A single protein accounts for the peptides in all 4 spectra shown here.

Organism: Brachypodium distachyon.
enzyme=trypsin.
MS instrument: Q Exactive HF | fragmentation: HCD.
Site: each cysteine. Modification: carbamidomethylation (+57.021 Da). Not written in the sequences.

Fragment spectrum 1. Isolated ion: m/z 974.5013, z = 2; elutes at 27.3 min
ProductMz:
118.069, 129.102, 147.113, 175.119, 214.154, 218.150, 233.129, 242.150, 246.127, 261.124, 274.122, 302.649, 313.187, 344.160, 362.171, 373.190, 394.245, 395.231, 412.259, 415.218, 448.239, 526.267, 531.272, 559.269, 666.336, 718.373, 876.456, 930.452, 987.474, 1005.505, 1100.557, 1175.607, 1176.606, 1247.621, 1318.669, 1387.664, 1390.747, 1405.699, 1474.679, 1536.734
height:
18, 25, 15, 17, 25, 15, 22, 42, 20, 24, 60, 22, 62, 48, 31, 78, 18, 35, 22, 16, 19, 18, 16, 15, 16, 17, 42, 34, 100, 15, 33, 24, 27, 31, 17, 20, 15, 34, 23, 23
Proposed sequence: QLAVMSAFLGPDQAATEAK
Probability: 0.99
Other contenders: nothing close
Interpreted peaks:
mz,ion
147.11,y1 +K
218.15,y2 +A
448.24,y4 +TE
718.37,y7 +QAA
930.45,y9 +PD
987.47,y10 +G
1100.56,y11 +L
1247.62,y12 +F
1318.67,y13 +A
1405.70,y14 +S
1536.73,y15 +M
242.15,b2 +QL
313.19,b3 +A
412.26,b4 +V
129.10,y1-H2O
394.25,b4-H2O
395.23,b4-NH3
526.27,b5-NH3
214.15,a2

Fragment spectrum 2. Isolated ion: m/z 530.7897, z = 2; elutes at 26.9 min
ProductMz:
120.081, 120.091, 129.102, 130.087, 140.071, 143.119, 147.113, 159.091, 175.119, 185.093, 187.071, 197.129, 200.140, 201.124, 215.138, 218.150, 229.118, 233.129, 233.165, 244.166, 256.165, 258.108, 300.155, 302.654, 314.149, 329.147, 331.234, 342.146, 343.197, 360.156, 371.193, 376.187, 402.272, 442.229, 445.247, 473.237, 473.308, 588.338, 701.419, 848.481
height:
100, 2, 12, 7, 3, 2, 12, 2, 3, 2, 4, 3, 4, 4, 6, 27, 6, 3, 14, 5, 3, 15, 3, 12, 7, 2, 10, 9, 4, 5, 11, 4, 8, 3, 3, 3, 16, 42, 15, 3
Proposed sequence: (pyro)-QTFLDAAIAK
Probability: 0.99
Other contenders: nothing close
Interpreted peaks:
mz,ion
147.11,y1 +K
218.15,y2 +A
331.23,y3 +I
402.27,y4 +A
473.31,y5 +A
588.34,y6 +D
701.42,y7 +L
848.48,y8 +F
360.16,b3 +(pyro)-QTF
473.24,b4 +L
129.10,y1-H2O
130.09,y1-NH3
200.14,y2-H2O
201.12,y2-NH3
342.15,b3-H2O
185.09,a2
445.25,a4
187.07,internal DA
229.12,internal LD
256.17,internal AAI
258.11,internal DAA
300.16,internal LDA
371.19,internal LDAA
376.19,internal FLD
120.08,immonium F

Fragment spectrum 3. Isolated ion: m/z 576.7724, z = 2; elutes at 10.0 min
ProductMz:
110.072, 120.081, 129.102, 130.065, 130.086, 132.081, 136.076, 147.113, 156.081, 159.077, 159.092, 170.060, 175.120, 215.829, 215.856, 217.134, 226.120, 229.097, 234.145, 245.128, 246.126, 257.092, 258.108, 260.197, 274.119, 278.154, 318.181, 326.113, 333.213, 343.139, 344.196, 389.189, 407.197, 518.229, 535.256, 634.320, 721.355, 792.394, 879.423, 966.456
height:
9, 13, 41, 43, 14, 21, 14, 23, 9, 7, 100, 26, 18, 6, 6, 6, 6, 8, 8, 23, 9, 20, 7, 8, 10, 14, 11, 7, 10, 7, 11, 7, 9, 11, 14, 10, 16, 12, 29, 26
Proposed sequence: WSSASVQEMK
Probability: 0.99
Other contenders: nothing close
Interpreted peaks:
mz,ion
147.11,y1 +K
278.15,y2 +M
407.20,y3 +E
535.26,y4 +Q
634.32,y5 +V
721.36,y6 +S
792.39,y7 +A
879.42,y8 +S
966.46,y9 +S
274.12,b2 +WS
129.10,y1-H2O
130.09,y1-NH3
389.19,y3-H2O
518.23,y4-NH3
343.14,b3-H2O
246.13,a2
159.08,internal SA
258.11,internal QE
159.09,immonium W

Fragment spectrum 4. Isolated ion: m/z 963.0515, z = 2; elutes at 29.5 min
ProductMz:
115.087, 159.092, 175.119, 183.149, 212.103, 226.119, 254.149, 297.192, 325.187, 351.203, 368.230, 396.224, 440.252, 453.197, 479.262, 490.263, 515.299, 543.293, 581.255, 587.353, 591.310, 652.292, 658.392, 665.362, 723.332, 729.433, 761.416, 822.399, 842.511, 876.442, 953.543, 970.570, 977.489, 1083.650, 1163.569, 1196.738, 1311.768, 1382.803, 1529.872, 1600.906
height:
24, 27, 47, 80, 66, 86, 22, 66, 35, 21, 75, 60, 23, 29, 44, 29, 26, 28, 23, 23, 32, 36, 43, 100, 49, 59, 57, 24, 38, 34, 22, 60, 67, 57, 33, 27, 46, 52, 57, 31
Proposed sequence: GGPIAFADLIQIAAQQALK
Probability: 0.99
Other contenders: nothing close
Interpreted peaks:
mz,ion
587.35,y5
658.39,y6 +A
729.43,y7 +A
842.51,y8 +I
970.57,y9 +Q
1083.65,y10 +I
1196.74,y11 +L
1311.77,y12 +D
1382.80,y13 +A
1529.87,y14 +F
1600.91,y15 +A
212.10,b3 +GGP
325.19,b4 +I
396.22,b5 +A
543.29,b6 +F
953.54,y9-NH3
297.19,a4
368.23,a5
515.30,a6

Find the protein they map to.
Thylakoid lumenal 29 kDa protein, chloroplastic (LOC100831503, I1J1F2).

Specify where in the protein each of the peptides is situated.
GGPIAFADLIQIAAQQALK (191-209), QTFLDAAIAK (210-219), WSSASVQEMK (264-273), QLAVMSAFLGPDQAATEAK (285-303).

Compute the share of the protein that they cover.
covered=58; length=366 residues; coverage=16%